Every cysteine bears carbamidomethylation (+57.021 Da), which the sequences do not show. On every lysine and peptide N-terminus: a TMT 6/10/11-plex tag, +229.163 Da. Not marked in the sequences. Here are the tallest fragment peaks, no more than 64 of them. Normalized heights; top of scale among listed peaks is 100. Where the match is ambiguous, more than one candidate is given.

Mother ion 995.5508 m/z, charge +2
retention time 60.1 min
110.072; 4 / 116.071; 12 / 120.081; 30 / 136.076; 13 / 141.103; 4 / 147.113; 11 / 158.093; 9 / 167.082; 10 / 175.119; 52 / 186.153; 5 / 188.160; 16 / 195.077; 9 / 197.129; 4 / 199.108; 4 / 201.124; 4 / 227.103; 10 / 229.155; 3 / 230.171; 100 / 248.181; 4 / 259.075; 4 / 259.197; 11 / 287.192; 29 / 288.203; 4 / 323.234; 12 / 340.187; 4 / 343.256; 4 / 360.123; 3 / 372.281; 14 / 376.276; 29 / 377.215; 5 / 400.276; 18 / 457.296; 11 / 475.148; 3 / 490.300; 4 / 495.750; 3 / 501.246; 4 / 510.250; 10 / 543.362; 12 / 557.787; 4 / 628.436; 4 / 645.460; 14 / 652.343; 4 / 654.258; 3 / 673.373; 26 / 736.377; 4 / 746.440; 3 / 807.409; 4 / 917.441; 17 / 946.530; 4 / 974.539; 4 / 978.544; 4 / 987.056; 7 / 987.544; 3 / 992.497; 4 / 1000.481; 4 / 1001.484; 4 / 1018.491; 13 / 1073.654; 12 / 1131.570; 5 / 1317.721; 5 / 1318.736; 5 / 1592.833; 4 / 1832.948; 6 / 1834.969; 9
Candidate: GLGTDEDTLIE[+14.0157]ILTTR
Confidence: good
Other contenders: none found
Formula: C83[13C]4H149N20[15N]O31
Monoisotopic mass: 1989.0833 Da
Error: +1.9 ppm
Explained intensity: 52%
Cleavages seen: 11 of 15
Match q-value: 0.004
Observed mass: 1989.087 Da
Order taken from the database: T4-D5, E6-D7, E11-I12
Explained peaks: {"y(1)": 175.119, "y(3)": 377.215, "y(4)": 490.300, "y(6)": 746.440, "y(9)": 1073.654, "y(11)": 1317.721, "b(1)": 287.192, "b(2)": 400.276, "b(3)": 457.296, "b(5)": 673.373, "b(7)": 917.441, "b(8)": 1018.491, "b(9)": 1131.570, "y(1)-NH3": 158.093, "b(8)-H2O": 1000.481, "a(1)": 259.197, "a(2)": 372.281, "cleaved tag": 230.171, "b(8)-H2O 13C": 1001.484}

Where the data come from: organism=Mus musculus. Sample conditions: strain: C57BL/6 background; material: tibialis anterior muscle; health: mixed: healthy and Duchenne muscular dystrophy models; multiplexed genotypes: wild type, mdx, mdx52 (3 mice each); fraction: IEF fraction 15. Enzyme used for proteolysis: trypsin. Fragmentation was carried out by HCD, with Q Exactive as the instrument.